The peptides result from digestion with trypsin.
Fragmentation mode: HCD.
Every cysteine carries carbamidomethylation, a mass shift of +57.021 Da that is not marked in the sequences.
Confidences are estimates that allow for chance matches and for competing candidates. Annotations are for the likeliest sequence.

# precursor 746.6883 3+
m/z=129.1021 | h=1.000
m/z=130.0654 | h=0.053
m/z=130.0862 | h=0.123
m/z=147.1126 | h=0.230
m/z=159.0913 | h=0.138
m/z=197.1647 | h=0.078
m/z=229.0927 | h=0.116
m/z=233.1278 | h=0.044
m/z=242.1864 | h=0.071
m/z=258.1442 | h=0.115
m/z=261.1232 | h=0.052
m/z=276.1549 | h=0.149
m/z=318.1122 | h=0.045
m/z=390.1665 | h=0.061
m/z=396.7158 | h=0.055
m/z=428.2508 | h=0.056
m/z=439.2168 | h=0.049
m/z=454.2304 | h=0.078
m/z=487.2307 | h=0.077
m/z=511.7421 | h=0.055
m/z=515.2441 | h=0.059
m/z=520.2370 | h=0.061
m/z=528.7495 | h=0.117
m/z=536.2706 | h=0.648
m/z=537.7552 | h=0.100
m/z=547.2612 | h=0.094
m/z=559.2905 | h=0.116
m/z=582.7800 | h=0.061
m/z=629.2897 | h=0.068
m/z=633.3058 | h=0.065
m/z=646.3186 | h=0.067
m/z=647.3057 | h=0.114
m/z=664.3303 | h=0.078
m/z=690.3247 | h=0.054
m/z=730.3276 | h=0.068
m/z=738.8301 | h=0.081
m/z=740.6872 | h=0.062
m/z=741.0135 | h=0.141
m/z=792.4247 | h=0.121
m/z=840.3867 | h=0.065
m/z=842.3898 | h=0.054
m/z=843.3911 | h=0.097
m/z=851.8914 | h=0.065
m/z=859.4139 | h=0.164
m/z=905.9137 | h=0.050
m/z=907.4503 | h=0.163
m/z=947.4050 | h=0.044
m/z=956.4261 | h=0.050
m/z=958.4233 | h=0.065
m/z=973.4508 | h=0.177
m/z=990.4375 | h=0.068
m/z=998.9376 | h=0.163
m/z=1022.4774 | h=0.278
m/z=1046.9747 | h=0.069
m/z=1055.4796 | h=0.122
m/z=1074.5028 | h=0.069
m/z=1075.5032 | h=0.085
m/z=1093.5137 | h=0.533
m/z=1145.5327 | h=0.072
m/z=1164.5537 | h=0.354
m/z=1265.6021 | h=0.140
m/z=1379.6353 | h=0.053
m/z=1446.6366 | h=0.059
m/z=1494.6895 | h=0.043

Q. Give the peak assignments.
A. 129.10 = y1-H2O | 130.09 = y1-NH3 | 147.11 = y1 | 159.09 = W immonium | 229.09 = int NN | 233.13 = int PY-CO | 242.19 = b2 | 258.14 = y2-H2O | 261.12 = int PY | 276.15 = y2 | 318.11 = int GEM | 390.17 = int PYE | 396.72 = y6²⁺ | 428.25 = b4 | 439.22 = y3 | 454.23 = y7²⁺ | 487.23 = b8²⁺ | 511.74 = y8²⁺ | 528.75 = b9-H2O²⁺ | 536.27 = y4 | 537.76 = b9²⁺ | 547.26 = y9²⁺ | 559.29 = b5 | 582.78 = y10²⁺ | 633.31 = y11²⁺ | 646.32 = y5-H2O | 647.31 = y5-NH3 | 664.33 = y5 | 690.32 = y12²⁺ | 738.83 = y13-NH3²⁺ | 740.69 = p-H2O³⁺ | 741.01 = p-NH3³⁺ | 792.42 = y6 | 840.39 = y14²⁺ | 842.39 = b7-NH3 | 851.89 = b15²⁺ | 859.41 = b7 | 905.91 = y15²⁺ | 907.45 = y7 | 956.43 = b8-NH3 | 973.45 = b8 | 998.94 = y17²⁺ | 1022.48 = y8 | 1046.97 = y18-NH3²⁺ | 1055.48 = y18²⁺ | 1074.50 = b9 | 1075.50 = y9-H2O | 1093.51 = y9 | 1145.53 = b10 | 1164.55 = y10 | 1265.60 = y11 | 1379.64 = y12 | 1446.64 = b13

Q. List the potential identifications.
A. KLGEMWNNTAADDKQPYEK
Certainty: confident

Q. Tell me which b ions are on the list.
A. b2, b4, b5, b7, b8, b9, b10, b13 and b15.

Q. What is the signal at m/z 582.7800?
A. m/z 582.7800 = y10²⁺; the last 10 residues (AADDKQPYEK), charge 2+.

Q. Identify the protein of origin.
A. High mobility group protein B1 (HMGB1, P09429, Homo sapiens), residues 128 to 146 (other genes whose proteins hold it: 1).

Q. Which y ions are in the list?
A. y1, y2, y3, y4, y5, y6, y7, y8, y9, y10, y11, y12, y14, y15, y17 and y18.